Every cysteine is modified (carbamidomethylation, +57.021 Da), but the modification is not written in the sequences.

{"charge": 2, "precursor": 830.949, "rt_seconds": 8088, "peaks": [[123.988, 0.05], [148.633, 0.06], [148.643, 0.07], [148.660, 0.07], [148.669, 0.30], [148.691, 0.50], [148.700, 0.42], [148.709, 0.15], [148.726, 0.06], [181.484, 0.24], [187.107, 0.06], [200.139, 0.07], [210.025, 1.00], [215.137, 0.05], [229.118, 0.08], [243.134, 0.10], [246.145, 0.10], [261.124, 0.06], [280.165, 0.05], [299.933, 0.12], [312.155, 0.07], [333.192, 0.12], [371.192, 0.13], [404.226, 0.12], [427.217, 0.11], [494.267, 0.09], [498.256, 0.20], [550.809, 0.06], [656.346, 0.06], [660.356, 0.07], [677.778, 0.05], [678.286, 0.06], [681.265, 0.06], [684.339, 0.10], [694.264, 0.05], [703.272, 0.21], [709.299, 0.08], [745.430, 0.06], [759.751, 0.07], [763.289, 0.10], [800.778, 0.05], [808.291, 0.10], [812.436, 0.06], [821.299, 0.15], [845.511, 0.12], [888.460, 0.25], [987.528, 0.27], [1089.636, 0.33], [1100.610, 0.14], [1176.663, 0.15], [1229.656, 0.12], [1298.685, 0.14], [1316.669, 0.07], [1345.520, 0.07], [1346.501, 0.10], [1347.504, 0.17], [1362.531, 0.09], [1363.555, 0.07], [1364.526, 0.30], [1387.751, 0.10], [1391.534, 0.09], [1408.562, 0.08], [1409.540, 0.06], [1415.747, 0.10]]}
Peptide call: RNELFLDVLESVNL
Assignment confidence: high
Molecular formula: C74H121N19O24; Intensity explained: 18%; Cleavages seen: 7 of 13; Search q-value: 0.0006; Neutral mass: 1659.883 Da; Residues whose order the peaks leave open: R1-F5, L6-D7, N13-L14
Matched peaks:
- 229.12: y2-17
- 246.15: y2
- 494.27: b8^2
- 550.81: b9^2
- 660.36: b5
- 888.46: b7
- 987.53: b8
- 1100.61: b9
- 1229.66: b10
- 1298.69: b11-18
- 1316.67: b11
- 1387.75: a12
- 1415.75: b12

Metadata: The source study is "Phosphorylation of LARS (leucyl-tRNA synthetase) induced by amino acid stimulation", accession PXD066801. Sampled organism(s): Homo sapiens. Recorded for this sample: strain: HEK293T; material: cells; genotype: overexpression of FLAG-tagged LARS; extract: anti-FLAG affinity purification, in-gel digest of LARS band. Enzymatic digestion was performed using trypsin. The spectra were recorded on Orbitrap Eclipse.